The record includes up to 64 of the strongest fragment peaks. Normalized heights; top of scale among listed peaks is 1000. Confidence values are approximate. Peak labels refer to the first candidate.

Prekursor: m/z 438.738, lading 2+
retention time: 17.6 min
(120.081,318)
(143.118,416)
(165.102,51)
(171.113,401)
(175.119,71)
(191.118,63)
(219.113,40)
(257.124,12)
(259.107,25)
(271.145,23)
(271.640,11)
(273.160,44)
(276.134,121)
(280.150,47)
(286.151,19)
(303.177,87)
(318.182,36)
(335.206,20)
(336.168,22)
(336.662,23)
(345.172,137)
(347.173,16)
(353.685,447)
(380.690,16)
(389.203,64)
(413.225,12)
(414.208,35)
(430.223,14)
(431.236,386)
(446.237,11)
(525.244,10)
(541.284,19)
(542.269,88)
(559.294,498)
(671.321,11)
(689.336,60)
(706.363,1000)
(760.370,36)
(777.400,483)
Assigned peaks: 120.081 is immonium F | 143.118 is a(2)+ | 171.113 is b(2)+ | 175.119 is y(1)+ | 191.118 is internal AF-CO | 219.113 is internal AF | 257.124 is internal QQ | 271.640 is y(4)-NH3++ | 276.134 is internal FQ | 280.150 is y(4)++ | 286.151 is y(2)-NH3+ | 303.177 is y(2)+ | 318.182 is b(3)+ | 345.172 is y(5)-NH3++ | 347.173 is internal AFQ | 353.685 is y(5)++ | 380.690 is y(6)-NH3++ | 389.203 is y(6)++ | 413.225 is y(3)-H2O+ | 414.208 is y(3)-NH3+ | 430.223 is prec-NH3++ | 431.236 is y(3)+ | 446.237 is b(4)+ | 541.284 is y(4)-H2O+ | 542.269 is y(4)-NH3+ | 559.294 is y(4)+ | 689.336 is y(5)-NH3+ | 706.363 is y(5)+ | 760.370 is y(6)-NH3+ | 777.400 is y(6)+
Assignment: VAFQQQR
Confidence in the match: near certain
Alternatives: none
Elemental formula: C38H61N13O11
Calculated monoisotopic mass: 875.4613 Da
Neutral mass: 875.461 Da
Order taken from the database: none

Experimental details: The sample: run type: standard. Ions fragmented via HCD. Source: synthetic peptides.